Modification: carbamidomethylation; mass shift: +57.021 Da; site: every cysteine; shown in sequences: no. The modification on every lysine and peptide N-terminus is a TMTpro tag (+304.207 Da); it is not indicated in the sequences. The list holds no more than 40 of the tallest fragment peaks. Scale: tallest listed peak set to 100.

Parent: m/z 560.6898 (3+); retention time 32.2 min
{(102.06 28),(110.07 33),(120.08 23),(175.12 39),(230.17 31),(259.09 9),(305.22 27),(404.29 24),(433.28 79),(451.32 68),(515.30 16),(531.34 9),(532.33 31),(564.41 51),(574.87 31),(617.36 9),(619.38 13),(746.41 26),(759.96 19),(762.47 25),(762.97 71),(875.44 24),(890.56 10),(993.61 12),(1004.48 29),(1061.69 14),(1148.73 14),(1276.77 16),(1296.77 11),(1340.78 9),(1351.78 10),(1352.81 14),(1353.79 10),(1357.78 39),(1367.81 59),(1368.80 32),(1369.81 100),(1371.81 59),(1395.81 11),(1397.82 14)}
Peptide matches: {"VQSPKPLFR": "secure, 99%"}
Mods: only the fixed ones
Calculated monoisotopic mass: 1679.0380 Da
Share of listed intensity explained: 22%
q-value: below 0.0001
Source protein: Prenylcysteine oxidase 1-like (Pcyox1l, Q8C7K6)
Location: 397-405
Organism: Mus musculus
Neutral mass: 1679.048 Da
Ion assignments:
{(102.06 28) = unassigned,(110.07 33) = unassigned,(120.08 23) = imm. F,(175.12 39) = y1+,(230.17 31) = unassigned,(259.09 9) = unassigned,(305.22 27) = cleaved tag,(404.29 24) = b1+,(433.28 79) = unassigned,(451.32 68) = unassigned,(515.30 16) = y4-NH3+,(531.34 9) = y6++,(532.33 31) = b2+,(564.41 51) = unassigned,(574.87 31) = b5++,(617.36 9) = unassigned,(619.38 13) = b3+,(746.41 26) = unassigned,(759.96 19) = unassigned,(762.47 25) = unassigned,(762.97 71) = unassigned,(875.44 24) = unassigned,(890.56 10) = unassigned,(993.61 12) = unassigned,(1004.48 29) = unassigned,(1061.69 14) = y6+,(1148.73 14) = b5+,(1276.77 16) = y8+,(1296.77 11) = unassigned,(1340.78 9) = unassigned,(1351.78 10) = unassigned,(1352.81 14) = unassigned,(1353.79 10) = unassigned,(1357.78 39) = unassigned,(1367.81 59) = unassigned,(1368.80 32) = unassigned,(1369.81 100) = unassigned,(1371.81 59) = unassigned,(1395.81 11) = unassigned,(1397.82 14) = unassigned}
Probably mixed in: QPSEEEIIK (3+), giving 451.32 y1+ | 564.41 y2+ | 617.36 b3+ | 746.41 b4+ | 875.44 b5+ | 1004.48 b6+

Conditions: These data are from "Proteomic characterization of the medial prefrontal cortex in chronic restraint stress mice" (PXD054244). The biological source of the sample is Mus musculus. Digestion: trypsin. Instrument = Orbitrap Fusion Lumos.